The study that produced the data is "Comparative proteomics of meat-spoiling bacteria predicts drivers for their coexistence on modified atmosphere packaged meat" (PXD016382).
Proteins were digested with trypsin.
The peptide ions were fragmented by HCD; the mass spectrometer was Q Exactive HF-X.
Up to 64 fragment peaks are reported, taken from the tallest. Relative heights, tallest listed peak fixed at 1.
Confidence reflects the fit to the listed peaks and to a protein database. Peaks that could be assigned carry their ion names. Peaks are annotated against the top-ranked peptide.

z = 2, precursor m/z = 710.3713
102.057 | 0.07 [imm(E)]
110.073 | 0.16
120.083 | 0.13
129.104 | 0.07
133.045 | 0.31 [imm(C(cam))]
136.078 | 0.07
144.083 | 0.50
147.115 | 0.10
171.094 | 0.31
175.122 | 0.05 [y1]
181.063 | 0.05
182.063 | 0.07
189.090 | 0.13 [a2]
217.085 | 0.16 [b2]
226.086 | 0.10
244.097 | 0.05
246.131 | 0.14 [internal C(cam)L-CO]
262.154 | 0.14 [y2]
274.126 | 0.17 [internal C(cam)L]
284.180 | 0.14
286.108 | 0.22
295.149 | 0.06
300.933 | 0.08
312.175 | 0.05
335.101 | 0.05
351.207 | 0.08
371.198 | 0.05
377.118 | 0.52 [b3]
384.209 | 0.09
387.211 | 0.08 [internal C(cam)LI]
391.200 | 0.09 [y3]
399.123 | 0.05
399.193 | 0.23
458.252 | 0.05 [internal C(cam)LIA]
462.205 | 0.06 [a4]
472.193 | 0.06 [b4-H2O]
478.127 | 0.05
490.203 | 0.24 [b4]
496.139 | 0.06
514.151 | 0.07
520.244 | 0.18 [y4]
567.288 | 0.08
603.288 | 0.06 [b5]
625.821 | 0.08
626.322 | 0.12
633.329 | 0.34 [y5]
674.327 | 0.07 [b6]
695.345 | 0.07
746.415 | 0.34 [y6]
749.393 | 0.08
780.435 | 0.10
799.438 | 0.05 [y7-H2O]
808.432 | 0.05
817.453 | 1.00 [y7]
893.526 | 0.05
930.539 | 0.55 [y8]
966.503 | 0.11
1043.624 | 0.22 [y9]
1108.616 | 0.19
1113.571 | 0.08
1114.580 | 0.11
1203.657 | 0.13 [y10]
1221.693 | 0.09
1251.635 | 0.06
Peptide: SEC(cam)LIAILEESR
Certainty: 0.99
Other possibilities: none in contention
Mods: carbamidomethylation on C3
Formula: C59H102N16O22S
Calculated mass: 1418.7075 Da
Precursor mass error: +14.4 ppm
Share of listed intensity explained: 56%
Cleavages seen: 10 of 11
Source protein: Putative transcriptional regulator (TetR/AcrR family) (BTBSAS_140046, A0A1D2L5Z2)
Stretches of unproven order: S1-E2
Likely interfering peptide: ENGDDVFVHFSAIQSEGFK (3+, m/z 709.34): y1 at 147.115; b2 at 244.097; y3 at 351.207; y5 at 567.288; y6 at 695.345; y7 at 808.432; y9 at 966.503; y10 at 1113.571